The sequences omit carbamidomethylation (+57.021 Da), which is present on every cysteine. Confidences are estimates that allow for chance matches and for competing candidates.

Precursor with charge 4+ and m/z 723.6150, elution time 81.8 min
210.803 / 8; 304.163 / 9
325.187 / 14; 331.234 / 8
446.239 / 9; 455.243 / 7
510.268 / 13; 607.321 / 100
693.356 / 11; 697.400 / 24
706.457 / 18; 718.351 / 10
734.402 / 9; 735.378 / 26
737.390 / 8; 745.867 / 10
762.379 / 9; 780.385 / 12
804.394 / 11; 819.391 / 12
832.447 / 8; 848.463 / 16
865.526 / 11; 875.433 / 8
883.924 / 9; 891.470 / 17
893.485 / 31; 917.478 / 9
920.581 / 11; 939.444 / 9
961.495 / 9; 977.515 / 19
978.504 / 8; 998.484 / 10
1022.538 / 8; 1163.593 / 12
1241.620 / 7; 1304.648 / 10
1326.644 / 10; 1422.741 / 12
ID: KASYSGVSLFSNPVQYWEIQPSTFR
Probability: 90%
PTMs: none | Elemental formula: C134H195N33O39 | Precursor error: +0.7 ppm | Backbone bonds with an ion: 11 of 24 | Residues the ladder does not order: K1-V7, F10-N12, P13-Q15, S22-R25
Fragment matches: 304.163: y5++, 325.187: int(PVQ), 510.268: y4, 607.321: y5, 693.356: b7, 718.351: y6-NH3, 735.378: y6, 762.379: b8-H2O, 780.385: b8, 848.463: y7, 893.485: b9, 977.515: y8, 1022.538: b10-H2O, 1163.593: y9, 1241.620: b12, 1326.644: y10

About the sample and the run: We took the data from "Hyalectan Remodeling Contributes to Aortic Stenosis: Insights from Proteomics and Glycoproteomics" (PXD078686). The sample was obtained from Homo sapiens. The peptides result from digestion with trypsin. For these measurements the instrument was Q Exactive HF and fragmentation was done by HCD.